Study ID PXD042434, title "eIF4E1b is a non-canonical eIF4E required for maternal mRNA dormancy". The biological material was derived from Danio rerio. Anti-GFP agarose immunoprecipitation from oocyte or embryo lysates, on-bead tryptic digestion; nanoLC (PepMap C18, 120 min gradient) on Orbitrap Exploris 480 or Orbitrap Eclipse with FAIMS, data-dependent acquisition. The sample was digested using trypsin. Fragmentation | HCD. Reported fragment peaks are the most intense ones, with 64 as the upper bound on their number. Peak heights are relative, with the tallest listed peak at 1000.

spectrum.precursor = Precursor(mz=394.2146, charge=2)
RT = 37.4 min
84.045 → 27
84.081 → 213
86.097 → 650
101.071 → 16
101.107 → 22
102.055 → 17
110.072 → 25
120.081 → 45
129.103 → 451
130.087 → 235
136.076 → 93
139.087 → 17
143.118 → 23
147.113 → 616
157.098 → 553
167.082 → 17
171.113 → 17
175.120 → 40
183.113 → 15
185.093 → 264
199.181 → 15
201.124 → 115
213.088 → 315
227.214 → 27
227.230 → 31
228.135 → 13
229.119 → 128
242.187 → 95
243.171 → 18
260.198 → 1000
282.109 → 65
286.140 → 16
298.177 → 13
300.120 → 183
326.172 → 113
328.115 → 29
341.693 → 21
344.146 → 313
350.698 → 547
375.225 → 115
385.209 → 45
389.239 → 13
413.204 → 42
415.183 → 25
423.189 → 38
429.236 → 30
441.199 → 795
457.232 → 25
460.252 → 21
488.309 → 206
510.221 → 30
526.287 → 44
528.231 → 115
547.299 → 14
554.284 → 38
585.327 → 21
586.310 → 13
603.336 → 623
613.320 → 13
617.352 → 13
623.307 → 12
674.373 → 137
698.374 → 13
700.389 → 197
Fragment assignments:
147.113  y1
260.198  y2
375.225  y3
488.309  y4
603.336  y5
700.389  y6
350.698  y6++
185.093  b2
300.120  b3
413.204  b4
528.231  b5
129.103  y1-H2O
130.087  y1-NH3
242.187  y2-H2O
243.171  y2-NH3
585.327  y5-H2O
586.310  y5-NH3
341.693  y6-H2O++
167.082  b2-H2O
282.109  b3-H2O
510.221  b5-H2O
623.307  b6-H2O
157.098  a2
385.209  precursor-H2O++
201.124  int(DL-CO)
213.088  int(PD)
229.119  int(DL)
326.172  int(PDL)
344.146  int(DLD)
441.199  int(PDLD)
457.232  int(DLDL)
554.284  int(PDLDL)
84.081  imm K-NH3
86.097  imm L/I
101.107  imm K
Proposed peptide: SPDLDLK (tentative); or SPDLDIK (tentative)